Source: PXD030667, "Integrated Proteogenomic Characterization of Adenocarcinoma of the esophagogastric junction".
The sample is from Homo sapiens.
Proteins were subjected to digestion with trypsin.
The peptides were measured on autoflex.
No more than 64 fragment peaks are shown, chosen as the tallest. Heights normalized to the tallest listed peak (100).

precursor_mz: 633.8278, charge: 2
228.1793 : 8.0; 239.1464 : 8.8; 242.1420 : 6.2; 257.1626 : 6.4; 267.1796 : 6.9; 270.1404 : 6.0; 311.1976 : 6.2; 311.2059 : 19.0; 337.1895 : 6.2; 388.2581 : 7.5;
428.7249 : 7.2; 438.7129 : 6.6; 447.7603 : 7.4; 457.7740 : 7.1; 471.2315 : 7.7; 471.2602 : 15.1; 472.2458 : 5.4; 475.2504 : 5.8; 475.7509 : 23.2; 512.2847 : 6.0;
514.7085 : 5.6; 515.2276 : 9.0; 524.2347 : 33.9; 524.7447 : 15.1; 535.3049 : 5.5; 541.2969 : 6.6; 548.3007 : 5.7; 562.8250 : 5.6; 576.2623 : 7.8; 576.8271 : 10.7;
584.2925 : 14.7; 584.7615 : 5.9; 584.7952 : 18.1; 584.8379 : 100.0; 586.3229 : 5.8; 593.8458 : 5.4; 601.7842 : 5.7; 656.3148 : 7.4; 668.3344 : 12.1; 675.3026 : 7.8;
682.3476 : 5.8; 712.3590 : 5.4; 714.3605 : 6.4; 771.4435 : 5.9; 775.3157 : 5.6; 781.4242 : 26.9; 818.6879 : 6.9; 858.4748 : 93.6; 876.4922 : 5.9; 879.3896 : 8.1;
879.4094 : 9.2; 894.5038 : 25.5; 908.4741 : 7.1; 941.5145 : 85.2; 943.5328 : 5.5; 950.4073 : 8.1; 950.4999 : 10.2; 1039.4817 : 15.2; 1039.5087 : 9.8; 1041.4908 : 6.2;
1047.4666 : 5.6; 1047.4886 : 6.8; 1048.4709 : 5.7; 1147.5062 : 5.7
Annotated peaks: 388.2581 -> y3, 858.4748 -> y7, 1039.4817 -> y8, 584.2925 -> y9^2, 879.4094 -> b7, 257.1626 -> y2-H2O, 941.5145 -> y8-H3PO4, 471.2602 -> y8-H3PO4^2, 535.3049 -> y9-H3PO4^2, 311.2059 -> b3-H3PO4, 668.3344 -> b6-H3PO4, 781.4242 -> b7-H3PO4, 894.5038 -> b8-H3PO4, 447.7603 -> b8-H3PO4^2, 584.8379 -> parent-H3PO4^2, 584.7952 -> y9^2+i
Leading candidate: VKT(+79.97)PEMIIQK
Probability: 99%
Other candidates: none
Matched intensity: 55%
Taxon: Homo sapiens